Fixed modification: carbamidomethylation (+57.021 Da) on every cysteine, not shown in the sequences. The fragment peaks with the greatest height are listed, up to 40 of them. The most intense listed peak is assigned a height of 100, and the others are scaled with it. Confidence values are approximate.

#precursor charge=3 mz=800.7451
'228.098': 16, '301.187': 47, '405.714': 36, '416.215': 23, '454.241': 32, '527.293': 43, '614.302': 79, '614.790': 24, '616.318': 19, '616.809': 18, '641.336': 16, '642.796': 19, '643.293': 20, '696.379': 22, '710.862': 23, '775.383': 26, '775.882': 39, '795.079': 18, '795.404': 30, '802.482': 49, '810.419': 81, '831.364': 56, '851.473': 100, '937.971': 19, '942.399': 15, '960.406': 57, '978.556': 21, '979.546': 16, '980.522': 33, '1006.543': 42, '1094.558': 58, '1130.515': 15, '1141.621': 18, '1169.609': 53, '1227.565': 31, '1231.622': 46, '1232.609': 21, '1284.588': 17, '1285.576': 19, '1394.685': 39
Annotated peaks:
y5 527.293
y6 +N 641.336
y8 +PL 851.473
y9 +Q(+0.98) 980.522
y10 +N 1094.558
y11 +H 1231.622
y11++ 616.318
y12 +Y 1394.685
b7 696.379
b8 +N 810.419
b8++ 405.714
b9++ +P 454.241
b10 +V 1006.543
b11 +Y 1169.609
b13++ +HN 710.862
b14++ +Q(+0.98) 775.383
p-NH3+++ 795.079
b14++ isotope 775.882
First choice: RPAGSVQNPVYHNQ(+0.98)PLNPAPSR 0.85; or RPAGSVQNPVYHN(+0.98)QPLNPAPSR 0.05
The doubt is over which residue is modified.
Calculated monoisotopic mass: 2399.2094 Da; Cleavages seen: 10 of 21; Protein: Epidermal growth factor receptor (EGFR, P00533); Protein positions: 1100-1121; Observed mass: 2399.213 Da; Stretches of unproven order: R1-Q7, P15-L16, P18-R22

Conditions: Sampled organism(s): Homo sapiens. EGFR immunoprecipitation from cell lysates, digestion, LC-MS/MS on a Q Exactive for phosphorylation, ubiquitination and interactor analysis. Experimental condition: material: cells; genotype: wild type EGFR; extract: EGFR immunoprecipitate; method: AP-MS, Q Exactive. Peptides were produced with trypsin as the protease. The technique used to fragment the peptides was HCD.